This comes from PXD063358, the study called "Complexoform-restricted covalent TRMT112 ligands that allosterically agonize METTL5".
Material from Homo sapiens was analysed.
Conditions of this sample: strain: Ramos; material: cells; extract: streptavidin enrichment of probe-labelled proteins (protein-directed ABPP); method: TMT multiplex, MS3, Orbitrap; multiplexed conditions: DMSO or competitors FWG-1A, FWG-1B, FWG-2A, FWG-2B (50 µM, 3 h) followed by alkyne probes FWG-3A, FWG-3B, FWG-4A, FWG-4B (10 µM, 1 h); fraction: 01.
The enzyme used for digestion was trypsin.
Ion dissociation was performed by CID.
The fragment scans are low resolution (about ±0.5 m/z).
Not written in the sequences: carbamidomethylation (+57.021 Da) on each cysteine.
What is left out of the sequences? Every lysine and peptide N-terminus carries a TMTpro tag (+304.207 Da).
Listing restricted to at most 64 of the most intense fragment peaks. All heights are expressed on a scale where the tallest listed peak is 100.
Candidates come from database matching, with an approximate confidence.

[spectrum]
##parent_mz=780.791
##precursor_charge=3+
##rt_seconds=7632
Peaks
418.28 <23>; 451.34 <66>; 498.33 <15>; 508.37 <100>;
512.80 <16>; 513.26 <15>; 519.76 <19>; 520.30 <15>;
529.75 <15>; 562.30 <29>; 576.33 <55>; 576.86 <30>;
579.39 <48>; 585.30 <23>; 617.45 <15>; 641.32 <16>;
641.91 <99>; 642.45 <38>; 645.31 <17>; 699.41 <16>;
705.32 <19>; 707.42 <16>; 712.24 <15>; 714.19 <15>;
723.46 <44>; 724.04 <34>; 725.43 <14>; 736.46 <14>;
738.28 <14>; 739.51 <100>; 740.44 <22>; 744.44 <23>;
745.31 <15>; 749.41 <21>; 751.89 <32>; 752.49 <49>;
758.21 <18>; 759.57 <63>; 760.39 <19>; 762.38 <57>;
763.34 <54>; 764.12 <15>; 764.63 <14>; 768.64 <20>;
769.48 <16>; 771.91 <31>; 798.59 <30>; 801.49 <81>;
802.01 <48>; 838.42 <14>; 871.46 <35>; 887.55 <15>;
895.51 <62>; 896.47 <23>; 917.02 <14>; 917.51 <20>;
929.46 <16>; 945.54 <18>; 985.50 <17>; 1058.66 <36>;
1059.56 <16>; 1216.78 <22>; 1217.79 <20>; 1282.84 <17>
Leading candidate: LPIAVNGSLIYGVCAGK - very high, 99%
Modified residues: only the fixed ones | Chemical formula: C94[13C]14H180N22[15N]4O28S | Protein: Glutamyl-tRNA(Gln) amidotransferase subunit B, mitochondrial (GATB, O75879) | Organism: Homo sapiens | Order not fixed by the main ion series: P2-A4, N6-L9
Annotated peaks: y_2 508.37, y_4 739.51, b_10²⁺ 641.91, b_13²⁺ 801.49, y_1 451.34, y_6 895.51, y_3 579.39, b_11²⁺ 723.46, y_7 1058.66, b_12²⁺ 751.89, y_12²⁺ 771.91, b_5 798.59, b_1 418.28, b_9²⁺ 585.30, y_6 M+1 896.47, y_4 M+1 740.44, b_15²⁺ 917.51, b_16²⁺ 945.54, b_10 1282.84, y_7 M+1 1059.56, b_4 699.41, y_5 838.42